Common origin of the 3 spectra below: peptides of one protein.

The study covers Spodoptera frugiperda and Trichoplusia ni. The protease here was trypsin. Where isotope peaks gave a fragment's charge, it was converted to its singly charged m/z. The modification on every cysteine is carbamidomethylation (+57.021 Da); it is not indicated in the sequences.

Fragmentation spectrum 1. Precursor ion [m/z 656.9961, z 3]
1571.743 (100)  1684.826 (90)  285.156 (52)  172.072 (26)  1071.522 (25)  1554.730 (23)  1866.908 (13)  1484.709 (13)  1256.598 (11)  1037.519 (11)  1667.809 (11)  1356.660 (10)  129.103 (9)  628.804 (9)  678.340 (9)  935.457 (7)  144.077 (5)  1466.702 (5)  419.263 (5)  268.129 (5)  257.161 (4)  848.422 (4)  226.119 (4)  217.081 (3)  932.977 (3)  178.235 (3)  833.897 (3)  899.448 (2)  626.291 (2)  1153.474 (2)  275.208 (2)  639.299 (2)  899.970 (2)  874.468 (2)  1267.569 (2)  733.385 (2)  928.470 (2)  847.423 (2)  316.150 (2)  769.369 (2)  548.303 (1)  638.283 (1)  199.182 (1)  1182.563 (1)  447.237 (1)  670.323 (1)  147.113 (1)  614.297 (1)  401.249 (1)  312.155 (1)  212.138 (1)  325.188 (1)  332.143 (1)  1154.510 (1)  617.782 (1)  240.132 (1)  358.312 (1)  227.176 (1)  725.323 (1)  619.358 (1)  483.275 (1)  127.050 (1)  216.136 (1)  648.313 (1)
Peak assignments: y1 +K at 147.11, y2 +K at 275.21, y4 +GS at 419.26, y5 +E at 548.30, y7 +NA at 733.39, y8 +N at 847.42, y10 +HS at 1071.52, y12 +GQ at 1256.60, y12++ at 628.80, y13++ +V at 678.34, y14 +E at 1484.71, y15 +S at 1571.74, y16 +I at 1684.83, b2 +NG at 172.07, b3 +L at 285.16, y1-H2O at 129.10, y4-H2O at 401.25, y14-H2O at 1466.70, y15-NH3 at 1554.73, y16-NH3 at 1667.81, b3-NH3 at 268.13, a2 at 144.08, a3 at 257.16, internal-LI-CO at 199.18, internal-SK at 216.14, internal-SE at 217.08, internal-LI at 227.18, internal-SEV at 316.15
Peptide call: NGLISEVGQHSNNAEGSKK (99%)

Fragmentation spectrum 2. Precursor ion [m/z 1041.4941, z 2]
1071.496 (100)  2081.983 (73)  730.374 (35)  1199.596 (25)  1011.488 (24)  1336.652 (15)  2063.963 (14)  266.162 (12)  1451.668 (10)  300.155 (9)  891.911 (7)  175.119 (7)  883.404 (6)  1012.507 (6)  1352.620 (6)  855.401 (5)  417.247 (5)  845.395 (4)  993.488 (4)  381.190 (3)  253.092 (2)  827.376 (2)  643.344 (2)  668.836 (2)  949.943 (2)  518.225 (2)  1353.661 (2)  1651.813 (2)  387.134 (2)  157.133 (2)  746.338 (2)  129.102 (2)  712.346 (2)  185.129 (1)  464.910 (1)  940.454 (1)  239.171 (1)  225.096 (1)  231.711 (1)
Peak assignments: y1 +R at 175.12, y3 +LE at 417.25, y5 +PE at 643.34, y6 +S at 730.37, y7 +D at 845.40, y9 +PE at 1071.50, y10 +K at 1199.60, y11 +H at 1336.65, y11++ at 668.84, y12 +D at 1451.67, y14 +SI at 1651.81, y15++ +M at 891.91, b2 +AI at 185.13, b3 +D at 300.16, b5 +MS at 518.23, b7 +ID at 746.34, b8 +H at 883.40, b9 +K at 1011.49, b12 +PED at 1352.62, y7-H2O at 827.38, b9-H2O at 993.49, a2 at 157.13, a8 at 855.40, prec at 2081.98, internal-DH-CO at 225.10, internal-DH at 253.09, internal-HK at 266.16, internal-DHK at 381.19
Peptide call: AIDMSIDHKPEDSPELER (99%)

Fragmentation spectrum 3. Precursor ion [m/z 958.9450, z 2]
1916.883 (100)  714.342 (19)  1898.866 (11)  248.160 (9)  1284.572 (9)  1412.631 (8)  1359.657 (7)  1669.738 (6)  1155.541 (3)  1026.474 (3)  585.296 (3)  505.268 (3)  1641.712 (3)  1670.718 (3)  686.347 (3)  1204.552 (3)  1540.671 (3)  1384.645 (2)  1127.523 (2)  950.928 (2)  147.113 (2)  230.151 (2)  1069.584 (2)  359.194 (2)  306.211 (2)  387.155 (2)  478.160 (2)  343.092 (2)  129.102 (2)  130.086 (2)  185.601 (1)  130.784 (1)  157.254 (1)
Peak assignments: y1 +K at 147.11, y2 +T at 248.16, y4 +QE at 505.27, b5 at 585.30, b6 +E at 714.34, b9 +PSQ at 1026.47, b10 +E at 1155.54, b11 +E at 1284.57, b12 +Q at 1412.63, b13 +Q at 1540.67, b14 +E at 1669.74, y1-H2O at 129.10, y1-NH3 at 130.09, y2-H2O at 230.15, y3-H2O at 359.19, a6 at 686.35, prec at 1916.88
Peptide call: RVAEEEPSQEEQQETK (99%)

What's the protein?
protein-serine/threonine phosphatase (LOC113505975, A0A7E5WWV2, Trichoplusia ni).

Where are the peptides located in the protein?
AIDMSIDHKPEDSPELER (485-502), NGLISEVGQHSNNAEGSKK (629-647), RVAEEEPSQEEQQETK (648-663).

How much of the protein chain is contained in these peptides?
Covered residues: 53/680 (8%).